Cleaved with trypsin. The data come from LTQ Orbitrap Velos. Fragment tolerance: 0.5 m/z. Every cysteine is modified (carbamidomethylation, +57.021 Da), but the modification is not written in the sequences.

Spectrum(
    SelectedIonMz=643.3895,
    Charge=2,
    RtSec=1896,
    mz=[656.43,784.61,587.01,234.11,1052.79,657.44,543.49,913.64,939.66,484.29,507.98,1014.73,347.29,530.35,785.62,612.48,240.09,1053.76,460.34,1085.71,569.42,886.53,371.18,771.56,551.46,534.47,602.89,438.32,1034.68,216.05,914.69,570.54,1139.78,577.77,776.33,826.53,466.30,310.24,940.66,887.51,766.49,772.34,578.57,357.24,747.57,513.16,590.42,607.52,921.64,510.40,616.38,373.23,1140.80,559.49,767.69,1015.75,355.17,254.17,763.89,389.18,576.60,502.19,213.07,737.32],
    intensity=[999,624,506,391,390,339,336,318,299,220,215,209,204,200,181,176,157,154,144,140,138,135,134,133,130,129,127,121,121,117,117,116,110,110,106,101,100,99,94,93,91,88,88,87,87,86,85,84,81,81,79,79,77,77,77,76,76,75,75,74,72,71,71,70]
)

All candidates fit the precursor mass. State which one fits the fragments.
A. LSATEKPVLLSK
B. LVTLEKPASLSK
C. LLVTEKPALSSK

It is A, LSATEKPVLLSK.

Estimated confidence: 0.99
Ions assigned: 656.43 is y6; 784.61 is y7; 587.01 is y11²⁺; 234.11 is y2; 1052.79 is b10; 657.44 is y6 M+1; 543.49 is y10²⁺; 913.64 is y8; 939.66 is b9; 484.29 is b5-H2O; 507.98 is y9²⁺; 1014.73 is y9; 347.29 is y3; 785.62 is y7 M+1; 612.48 is b6-H2O; 1053.76 is b10 M+1; 460.34 is y4; 1085.71 is y10; 1034.68 is b10-H2O; 914.69 is y8 M+1; 1139.78 is b11; 826.53 is b8; 940.66 is b9 M+1; 921.64 is b9-H2O; 373.23 is b4; 1140.80 is b11 M+1; 559.49 is y5; 1015.75 is y9 M+1; 355.17 is b4-H2O; 254.17 is b3-H2O; 502.19 is b5